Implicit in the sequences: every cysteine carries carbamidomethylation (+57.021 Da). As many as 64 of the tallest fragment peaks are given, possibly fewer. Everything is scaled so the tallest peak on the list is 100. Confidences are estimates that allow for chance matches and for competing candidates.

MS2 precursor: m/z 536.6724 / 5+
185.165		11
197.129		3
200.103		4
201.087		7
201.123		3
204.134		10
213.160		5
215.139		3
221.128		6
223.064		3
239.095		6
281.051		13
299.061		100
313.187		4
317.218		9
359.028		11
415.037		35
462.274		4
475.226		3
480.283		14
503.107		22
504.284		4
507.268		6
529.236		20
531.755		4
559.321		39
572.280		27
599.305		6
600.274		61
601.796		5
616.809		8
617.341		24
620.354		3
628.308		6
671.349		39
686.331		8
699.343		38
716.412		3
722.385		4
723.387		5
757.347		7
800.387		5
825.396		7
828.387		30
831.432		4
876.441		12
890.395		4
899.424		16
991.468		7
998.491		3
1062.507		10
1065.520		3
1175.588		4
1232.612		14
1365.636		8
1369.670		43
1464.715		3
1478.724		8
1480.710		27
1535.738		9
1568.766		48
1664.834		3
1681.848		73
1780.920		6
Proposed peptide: AADRDAVEAVLAQHGLADCVHYLGK [99%]
Mods: only the fixed ones | Chemical formula: C115H183N35O37S | Monoisotopic mass: 2678.3235 Da | Explained intensity: 63% | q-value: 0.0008 | From protein: Phosphoribosylformylglycinamidine synthase (purL, A0A7H8UE33) | Residues: 933-957 | Taxon: Enterobacter cloacae | Observed mass: 2678.326 Da | Order not fixed by the main ion series: A1-D5, A12-Q13, G24-K25
Peak assignments:
1681.848 → y15+
600.274 → b6+
1568.766 → y14+
1369.670 → y12+
671.349 → a7+
699.343 → b7+
828.387 → b8+
572.280 → a6+
1480.710 → y13-NH3+
617.341 → y5+
529.236 → b5+
899.424 → b9+
480.283 → y4+
1232.612 → y11+
876.441 → y7+
185.165 → VL-CO internal
1062.507 → y9+
204.134 → y2+
317.218 → y3+
616.809 → y11++
991.468 → y8+
201.087 → EA internal
1780.920 → y16+
800.387 → a8+
213.160 → VL internal
531.755 → y9++
462.274 → y4-H2O+
1175.588 → y10+
313.187 → LAQ internal
200.103 → AQ internal
998.491 → b10+
716.412 → y6+
1664.834 → y15-NH3+

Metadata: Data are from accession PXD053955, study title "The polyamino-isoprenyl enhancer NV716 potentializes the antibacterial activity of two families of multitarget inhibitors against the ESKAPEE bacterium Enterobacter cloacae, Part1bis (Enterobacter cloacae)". Organism: Enterobacter cloacae. The study tests whether the membrane-permeabilizing enhancer NV716 lets oxadiazolone (OX) and cyclipostin/cyclophostin (CyC) inhibitors act on Enterobacter cloacae. It identifies their protein targets by click-chemistry activity-based protein profiling. Cultures were treated with alkyne probes iBPyneOX or CyC32yne plus NV716, or DMSO plus NV716 as the control. Biotin-clicked proteins were enriched on streptavidin and compared by label-free quantification. Sample details: strain: ATCC 23355; material: cell lysate; extract: streptavidin enrichment of click-labelled proteins. Proteins were proteolysed with trypsin. What were the spectra measured on? Q Exactive Plus. Processing: isotope clusters collapsed and converted to charge 1; other peaks left as measured.